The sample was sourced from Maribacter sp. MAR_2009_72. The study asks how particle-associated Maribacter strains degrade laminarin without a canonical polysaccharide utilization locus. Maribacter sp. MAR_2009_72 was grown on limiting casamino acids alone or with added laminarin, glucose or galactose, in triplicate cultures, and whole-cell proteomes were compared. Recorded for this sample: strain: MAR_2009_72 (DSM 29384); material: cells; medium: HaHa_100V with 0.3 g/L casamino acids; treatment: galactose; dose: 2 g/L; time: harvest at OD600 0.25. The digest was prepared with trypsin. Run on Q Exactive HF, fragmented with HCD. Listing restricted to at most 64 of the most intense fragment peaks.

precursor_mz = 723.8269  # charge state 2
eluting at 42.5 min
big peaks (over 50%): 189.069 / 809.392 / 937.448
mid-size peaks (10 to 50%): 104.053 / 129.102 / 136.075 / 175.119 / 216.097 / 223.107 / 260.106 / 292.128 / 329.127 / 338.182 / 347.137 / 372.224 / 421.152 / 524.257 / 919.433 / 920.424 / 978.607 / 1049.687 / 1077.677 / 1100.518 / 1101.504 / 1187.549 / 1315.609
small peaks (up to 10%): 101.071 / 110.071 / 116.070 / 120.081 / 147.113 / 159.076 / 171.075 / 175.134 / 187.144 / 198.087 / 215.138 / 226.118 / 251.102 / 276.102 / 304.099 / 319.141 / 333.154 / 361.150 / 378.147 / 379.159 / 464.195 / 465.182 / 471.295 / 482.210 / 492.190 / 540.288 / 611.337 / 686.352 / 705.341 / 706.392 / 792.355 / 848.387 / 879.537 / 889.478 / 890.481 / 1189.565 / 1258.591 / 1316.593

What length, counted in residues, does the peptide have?
Peptide length = 12 residues.

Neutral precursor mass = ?
A neutral mass of 1445.639 Da follows from (m/z − 1.00728) × 2.

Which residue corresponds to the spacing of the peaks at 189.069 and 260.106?
Difference 71.037, in line with alanine (A) (residue mass 71.037).

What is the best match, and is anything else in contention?
MGASYQSPTWYR
Probability: 0.99

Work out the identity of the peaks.
y6 (809.392) | y7 (937.448) | b2 (189.069) | y8 (1100.518) | b3 (260.106) | y9 (1187.549) | imm(Y) (136.075) | y1 (175.119) | imm(M) (104.053) | b4-H2O (329.127) | y7-NH3 (920.424) | int(QS) (216.097) | int(YQ) (292.128) | y2 (338.182) | b4 (347.137) | int(SY-CO) (223.107) | y3 (524.257) | y11 (1315.609) | y7-H2O (919.433) | int(SYQ) (379.159) | int(QS-H2O) (198.087) | int(SYQ-H2O) (361.150) | int(SY) (251.102) | imm(Q) (101.071) | b5-H2O (492.190) | a4 (319.141) | int(AS) (159.076) | y5-NH3 (705.341) | y10 (1258.591)

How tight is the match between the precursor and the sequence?
The mass error is -0.4 ppm, as the calculated m/z is 723.8272.

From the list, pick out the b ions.
b2, b3 and b4.

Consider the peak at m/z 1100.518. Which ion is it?
The ion y8 gives the peak at m/z 1100.518; it corresponds to the last 8 residues (YQSPTWYR), charge 1+.